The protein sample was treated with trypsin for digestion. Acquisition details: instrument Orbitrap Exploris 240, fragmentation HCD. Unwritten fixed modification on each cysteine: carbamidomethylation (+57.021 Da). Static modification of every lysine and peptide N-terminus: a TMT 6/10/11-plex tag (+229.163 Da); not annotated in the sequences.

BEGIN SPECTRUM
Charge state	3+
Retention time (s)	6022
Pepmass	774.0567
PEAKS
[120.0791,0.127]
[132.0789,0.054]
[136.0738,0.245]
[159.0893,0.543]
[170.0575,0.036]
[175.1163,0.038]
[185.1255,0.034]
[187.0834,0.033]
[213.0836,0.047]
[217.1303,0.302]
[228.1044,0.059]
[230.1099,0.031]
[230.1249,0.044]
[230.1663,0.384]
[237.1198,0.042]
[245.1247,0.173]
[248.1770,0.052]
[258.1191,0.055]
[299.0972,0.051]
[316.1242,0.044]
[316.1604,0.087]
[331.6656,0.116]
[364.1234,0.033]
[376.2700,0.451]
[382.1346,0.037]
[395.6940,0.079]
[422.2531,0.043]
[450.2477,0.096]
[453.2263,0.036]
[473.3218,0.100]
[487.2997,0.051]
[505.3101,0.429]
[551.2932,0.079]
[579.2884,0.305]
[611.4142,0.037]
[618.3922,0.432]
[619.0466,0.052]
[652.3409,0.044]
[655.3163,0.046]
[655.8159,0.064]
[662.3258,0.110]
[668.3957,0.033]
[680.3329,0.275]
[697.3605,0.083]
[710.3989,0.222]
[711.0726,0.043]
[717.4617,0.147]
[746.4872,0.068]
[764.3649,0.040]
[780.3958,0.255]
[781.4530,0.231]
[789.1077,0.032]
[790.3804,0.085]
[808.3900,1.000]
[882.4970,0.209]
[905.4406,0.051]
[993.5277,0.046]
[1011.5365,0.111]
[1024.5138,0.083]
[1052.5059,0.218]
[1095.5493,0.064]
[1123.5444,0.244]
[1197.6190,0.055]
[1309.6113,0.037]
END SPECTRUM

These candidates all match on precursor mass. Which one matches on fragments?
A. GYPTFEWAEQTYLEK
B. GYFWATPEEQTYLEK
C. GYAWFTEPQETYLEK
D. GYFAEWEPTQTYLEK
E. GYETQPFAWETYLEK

The answer is E. Tally of matched b and y ions: 6 for A, 6 for B, 7 for C, 6 for D and 14 for E.

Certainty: confident, 99%
Peaks accounted for:
ion	m/z
y1	376.2700
y2	505.3101
y3	618.3922
y4	781.4530
y5	882.4970
y6	1011.5365
y7	1197.6190
b2	450.2477
b3	579.2884
b4	680.3329
b5	808.3900
b6	905.4406
b7	1052.5059
b8	1123.5444
b9	1309.6113
y2-H2O	487.2997
y6-H2O	993.5277
b4-H2O	662.3258
b5-H2O	790.3804
a2	422.2531
a3	551.2932
a4	652.3409
a5	780.3958
a7	1024.5138
a8	1095.5493
PF-CO internal	217.1303
TQ internal	230.1099
AW-CO internal	230.1249
PF internal	245.1247
AW internal	258.1191
WE internal	316.1242
PFA internal	316.1604
immonium F	120.0791
immonium Y	136.0738
immonium W	159.0893
intact tag	230.1663